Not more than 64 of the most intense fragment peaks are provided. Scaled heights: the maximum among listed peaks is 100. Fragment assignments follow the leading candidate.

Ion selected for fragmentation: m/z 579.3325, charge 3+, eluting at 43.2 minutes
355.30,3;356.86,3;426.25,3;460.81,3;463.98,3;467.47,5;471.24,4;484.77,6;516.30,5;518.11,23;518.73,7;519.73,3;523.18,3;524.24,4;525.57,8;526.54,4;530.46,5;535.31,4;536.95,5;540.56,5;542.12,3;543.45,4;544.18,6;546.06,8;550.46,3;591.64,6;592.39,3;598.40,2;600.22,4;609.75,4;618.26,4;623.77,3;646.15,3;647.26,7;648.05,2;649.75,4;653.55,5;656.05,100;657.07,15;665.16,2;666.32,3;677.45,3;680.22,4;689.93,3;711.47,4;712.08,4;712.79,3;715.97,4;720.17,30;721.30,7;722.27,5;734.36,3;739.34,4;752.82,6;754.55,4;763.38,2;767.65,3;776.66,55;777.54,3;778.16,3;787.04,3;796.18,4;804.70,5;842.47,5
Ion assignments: y11²⁺ (656.05) | y12²⁺ +Q (720.17) | y13²⁺ +L (776.66) | y13³⁺ (518.11) | b4 (426.25) | b10²⁺ (546.06)
Candidates, best first:
#1 ALLQPRPNAEIRTEK (prob. 0.90)
Precursor error: +0.9 ppm
Share of listed intensity explained: 48%
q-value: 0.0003
Protein match: Probable translation initiation factor IF-2 (infB, A0A8T5C3N7)
Location: 287-301
Observed mass: 1734.976 Da
Order not fixed by the main ion series: A1-L2, P5-E10, I11-K15

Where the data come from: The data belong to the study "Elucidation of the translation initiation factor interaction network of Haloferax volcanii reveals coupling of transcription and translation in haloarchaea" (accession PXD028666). The specimen is from Haloferax volcanii. The digest was prepared with trypsin. Recorded with CID fragmentation (instrument: LTQ Orbitrap Velos). MS2 resolution: low (0.5 m/z tolerance).